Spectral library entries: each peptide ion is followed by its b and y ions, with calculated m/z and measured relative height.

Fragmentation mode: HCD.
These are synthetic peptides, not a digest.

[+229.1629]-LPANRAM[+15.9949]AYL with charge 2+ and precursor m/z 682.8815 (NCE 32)
295.1652;8 = y2
343.2543;100 = b1
366.2024;1 = y3
391.2477;8 = b5++
426.7663;2 = b6++
500.2840;3 = b7++
511.3441;2 = b3
511.7580;2 = y9++
535.8026;5 = b8++
617.3342;12 = b9++
625.3871;2 = b4
1022.5088;27 = y9

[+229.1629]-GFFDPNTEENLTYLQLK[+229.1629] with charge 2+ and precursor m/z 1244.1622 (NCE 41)
287.1917;19 = b1
376.2757;27 = y1
434.2601;22 = b2
489.3598;16 = y2
581.3285;14 = b3
617.4184;11 = y3
696.3555;100 = b4
730.5024;12 = y4
893.5658;7 = y5
907.4511;6 = b6
994.6135;5 = y6
1008.4988;1 = b7
1137.5414;3 = b8
1221.7405;1 = y8
1266.5840;2 = b9
1380.6270;2 = b10

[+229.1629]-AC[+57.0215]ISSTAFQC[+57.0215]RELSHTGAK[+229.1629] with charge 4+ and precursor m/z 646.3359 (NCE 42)
301.2073;25 = b1
371.7241;3 = y5++
376.2757;58 = y1
447.3128;29 = y2
461.2380;66 = b2
504.3343;100 = y3
574.3220;30 = b3
605.3820;64 = y4
614.3540;5 = y9++
661.3541;25 = b4
694.3693;4 = y10++
742.4409;3 = y5
748.3861;13 = b5
756.3685;8 = b11++
758.3986;7 = y11++
820.8898;17 = b12++
829.4730;5 = y6
831.9328;6 = y12++
849.4338;14 = b6
867.4514;5 = y13++
877.4318;12 = b13++
917.9752;3 = y14++
920.4709;12 = b7
920.9478;16 = b14++
1005.0073;3 = y16++

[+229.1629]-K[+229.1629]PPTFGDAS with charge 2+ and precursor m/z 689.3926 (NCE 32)
177.0870;1 = y2
441.7943;10 = b4++
515.3285;9 = b5++
543.8392;6 = b6++
587.4281;50 = b1
597.2515;1 = y6
601.3527;100 = b7++
636.8713;29 = b8++
684.4809;1 = b2
694.3043;3 = y7
791.3570;57 = y8
882.5813;2 = b4
1029.6498;1 = b5
1201.6981;1 = b7

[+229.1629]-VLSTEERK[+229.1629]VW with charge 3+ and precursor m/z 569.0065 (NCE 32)
205.0972;5 = y1
304.1656;3 = y2
329.2386;13 = b1
409.2659;13 = y4++
442.3227;7 = b2
473.7872;100 = y5++
522.7980;7 = b7++
529.3547;7 = b3
588.8323;3 = y7++
630.4024;11 = b4
632.3484;8 = y8++
661.4235;8 = y3
688.8904;28 = y9++
759.4450;55 = b5
888.4876;8 = b6
1376.7736;2 = y9